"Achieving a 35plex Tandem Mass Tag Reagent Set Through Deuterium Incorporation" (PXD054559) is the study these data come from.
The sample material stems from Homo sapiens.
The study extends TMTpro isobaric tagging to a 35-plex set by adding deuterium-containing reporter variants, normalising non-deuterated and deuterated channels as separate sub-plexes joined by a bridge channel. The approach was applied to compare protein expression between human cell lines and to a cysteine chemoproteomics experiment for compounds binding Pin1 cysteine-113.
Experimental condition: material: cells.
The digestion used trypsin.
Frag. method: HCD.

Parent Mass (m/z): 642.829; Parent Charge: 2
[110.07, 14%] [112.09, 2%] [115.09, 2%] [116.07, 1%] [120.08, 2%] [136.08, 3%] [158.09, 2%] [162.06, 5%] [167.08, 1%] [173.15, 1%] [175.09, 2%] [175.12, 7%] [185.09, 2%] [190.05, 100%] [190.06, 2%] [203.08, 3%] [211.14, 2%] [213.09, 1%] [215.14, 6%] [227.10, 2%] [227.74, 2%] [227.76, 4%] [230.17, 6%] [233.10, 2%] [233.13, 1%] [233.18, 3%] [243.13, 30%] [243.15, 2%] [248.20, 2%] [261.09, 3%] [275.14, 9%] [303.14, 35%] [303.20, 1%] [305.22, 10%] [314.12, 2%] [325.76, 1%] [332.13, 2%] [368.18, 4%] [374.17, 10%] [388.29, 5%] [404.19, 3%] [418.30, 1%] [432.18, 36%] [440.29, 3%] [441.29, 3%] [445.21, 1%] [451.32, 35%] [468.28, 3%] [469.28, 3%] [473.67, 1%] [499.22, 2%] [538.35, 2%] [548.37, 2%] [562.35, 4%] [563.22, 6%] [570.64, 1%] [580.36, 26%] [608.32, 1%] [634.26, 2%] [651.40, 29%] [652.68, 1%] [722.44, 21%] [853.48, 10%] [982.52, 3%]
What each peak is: y1+ +K(tmtpro) (451.32) | y2+ +E (580.36) | y3+ +A (651.40) | y4+ +A (722.44) | y5+ +M (853.48) | y6+ +E (982.52) | b1+ +(ac)-M(ox) (190.05) | b2+ +I (303.14) | b3+ +E (432.18) | b4+ +M (563.22) | b5+ +A (634.26) | y2-H2O+ (562.35) | b3-CH4SO+ (368.18) | b4-CH4SO+ (499.22) | a1+ (162.06) | a2+ (275.14) | a3+ (404.19) | int(MA-CO) (175.09) | int(MA) (203.08) | int(IE-CO) (215.14) | int(EM-CO) (233.10) | int(IE) (243.13) | int(EM) (261.09) | int(EMA-H2O) (314.12) | int(EMA) (332.13) | int(IEM) (374.17) | int(IEMA) (445.21) | whole tag (305.22)
Peptide candidates: {"(ac)-M(ox)IEMAAEK(tmtpro)": "almost certain"}
Molecular formula: C48[13C]7H94N10[15N]2O18S2
Calculated mass: 1283.6426 Da
Protein match: 7SK snRNA methylphosphate capping enzyme (MEPCE, Q7L2J0)
Location: 1-8
Taxon: Homo sapiens
Neutral mass: 1283.643 Da
Residues the ladder does not order: none